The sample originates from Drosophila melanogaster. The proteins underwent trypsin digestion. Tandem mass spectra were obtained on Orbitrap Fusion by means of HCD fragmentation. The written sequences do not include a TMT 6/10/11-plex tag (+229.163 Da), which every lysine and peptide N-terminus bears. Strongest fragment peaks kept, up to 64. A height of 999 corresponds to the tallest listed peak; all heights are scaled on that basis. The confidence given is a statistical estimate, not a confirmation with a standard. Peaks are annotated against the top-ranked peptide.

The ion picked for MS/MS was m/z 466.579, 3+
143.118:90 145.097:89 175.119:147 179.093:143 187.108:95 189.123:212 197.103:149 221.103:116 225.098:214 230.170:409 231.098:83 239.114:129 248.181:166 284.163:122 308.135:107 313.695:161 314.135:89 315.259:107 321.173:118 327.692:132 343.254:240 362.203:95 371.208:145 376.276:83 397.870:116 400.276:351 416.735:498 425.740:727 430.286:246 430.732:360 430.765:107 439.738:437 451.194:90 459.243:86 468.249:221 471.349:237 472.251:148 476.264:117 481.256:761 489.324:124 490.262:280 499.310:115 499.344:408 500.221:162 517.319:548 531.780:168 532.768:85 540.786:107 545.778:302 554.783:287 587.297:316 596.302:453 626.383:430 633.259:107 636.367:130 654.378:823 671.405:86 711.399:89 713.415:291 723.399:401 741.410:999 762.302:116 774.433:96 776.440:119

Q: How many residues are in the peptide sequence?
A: It contains 11 residues.

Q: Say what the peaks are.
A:
* 189.123 = y2
* 343.254 = b1
* 430.286 = b2
* 517.319 = b3
* 654.378 = b4
* 327.692 = b4 2+
* 741.410 = b5
* 371.208 = b5 2+
* 439.738 = b6 2+
* 490.262 = b7 2+
* 554.783 = b8 2+
* 499.310 = b3-H2O
* 636.367 = b4-H2O
* 723.399 = b5-H2O
* 362.203 = b5-H2O 2+
* 430.732 = b6-H2O 2+
* 481.256 = b7-H2O 2+
* 545.778 = b8-H2O 2+
* 596.302 = b9-H2O 2+
* 315.259 = a1
* 489.324 = a3
* 626.383 = a4
* 713.415 = a5
* 197.103 = SH-CO internal
* 221.103 = HT-H2O internal
* 225.098 = SH internal
* 231.098 = TE internal
* 239.114 = HT internal
* 230.170 = tag ion

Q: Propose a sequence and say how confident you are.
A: LSSHSHTETAV
Probability correct: 99%